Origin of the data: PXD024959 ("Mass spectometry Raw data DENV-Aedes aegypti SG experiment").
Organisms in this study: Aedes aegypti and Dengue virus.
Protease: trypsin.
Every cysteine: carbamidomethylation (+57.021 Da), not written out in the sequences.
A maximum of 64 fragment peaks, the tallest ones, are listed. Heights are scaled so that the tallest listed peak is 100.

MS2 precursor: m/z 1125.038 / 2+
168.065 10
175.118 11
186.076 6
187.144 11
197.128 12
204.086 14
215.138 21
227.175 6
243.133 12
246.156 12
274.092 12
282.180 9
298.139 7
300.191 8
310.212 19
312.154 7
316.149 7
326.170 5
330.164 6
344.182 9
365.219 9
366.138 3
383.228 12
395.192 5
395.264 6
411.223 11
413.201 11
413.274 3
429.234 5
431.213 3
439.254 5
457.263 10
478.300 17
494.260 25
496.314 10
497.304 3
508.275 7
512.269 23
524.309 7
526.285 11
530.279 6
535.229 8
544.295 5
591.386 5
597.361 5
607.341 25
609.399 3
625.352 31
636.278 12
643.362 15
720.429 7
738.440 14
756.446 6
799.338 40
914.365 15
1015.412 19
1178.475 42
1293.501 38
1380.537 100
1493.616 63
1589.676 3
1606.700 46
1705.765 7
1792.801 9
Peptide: LTIESVLLSDYTDYTCEAR [very strong]
Modifications: only the fixed ones; Molecular formula: C97H153N23O36S; Calculated mass: 2248.0569 Da; Intensity explained: 74%; Cleavages seen: 15 of 18; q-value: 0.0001; Stretches of unproven order: L1-T2, I3-E4, C16-E17
Marked peaks:
y1 175.118
a2 187.144
b2-H2O 197.128
b2 215.138
int(LL) 227.175
int(IE) 243.133
y2 246.156
int(SVL-H2O) 282.180
int(ESV-H2O) 298.139
int(SVL) 300.191
b3-H2O 310.212
int(IES-H2O) 312.154
int(ESV) 316.149
int(TIE-H2O) 326.170
int(IES) 330.164
int(TIE) 344.182
int(SVLL) 413.274
int(IESV) 429.234
int(TIES) 431.213
b4-H2O 439.254
b4 457.263
b5-H2O 526.285
y4 535.229
b5 544.295
b6-H2O 625.352
y5 636.278
b6 643.362
b7-H2O 738.440
b7 756.446
y6 799.338
y7 914.365
y8 1015.412
y9 1178.475
y10 1293.501
y11 1380.537
y12 1493.616
y13-NH3 1589.676
y13 1606.700
y14 1705.765
y15 1792.801